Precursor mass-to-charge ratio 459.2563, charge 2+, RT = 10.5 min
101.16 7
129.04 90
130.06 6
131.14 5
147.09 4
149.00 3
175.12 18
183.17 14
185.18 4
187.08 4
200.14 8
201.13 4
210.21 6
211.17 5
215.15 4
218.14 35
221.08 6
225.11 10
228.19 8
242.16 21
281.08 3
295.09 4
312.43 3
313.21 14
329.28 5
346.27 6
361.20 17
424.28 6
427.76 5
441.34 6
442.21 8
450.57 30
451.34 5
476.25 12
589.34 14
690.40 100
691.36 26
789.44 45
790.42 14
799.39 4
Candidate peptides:
1. KVTLDADR	confident
PTMs: none
Mass error: +0.3 ppm
Matched intensity: 55%
Bond coverage: 6 of 7
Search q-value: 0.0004
Protein: Uncharacterized protein (Ccel_2274, B8I4V7)
Measured neutral mass: 916.498 Da
Order not shown by the fragments: A6-D7
Identified fragments: 175.12 [y1 +R] | 361.20 [y3 +AD] | 476.25 [y4 +D] | 589.34 [y5 +L] | 690.40 [y6 +T] | 789.44 [y7 +V] | 228.19 [b2 +KV] | 329.28 [b3 +T] | 442.21 [b4 +L] | 210.21 [b2-H2O] | 424.28 [b4-H2O] | 101.16 [a1] | 200.14 [a2] | 450.57 [precursor-H2O++] | 691.36 [y6 M+1] | 790.42 [y7 M+1]

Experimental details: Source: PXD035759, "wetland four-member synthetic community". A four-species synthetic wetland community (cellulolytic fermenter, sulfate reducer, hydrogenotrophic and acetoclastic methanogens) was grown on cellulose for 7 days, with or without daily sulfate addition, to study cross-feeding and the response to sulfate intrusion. The sample: organism: Ruminiclostridium cellulolyticum + Desulfovibrio vulgaris + Methanospirillum hungatei + Methanosaeta concilii; strain: H10 + Hildenborough + JF-1 + GP6; material: cells (quad-culture cell pellet); medium: modified VM medium with 10 g/L cellulose. The digesting enzyme was trypsin. Mass spectrometer: LTQ Orbitrap Elite. Fragmentation method: HCD. The fragment scans are low resolution (about ±0.5 m/z).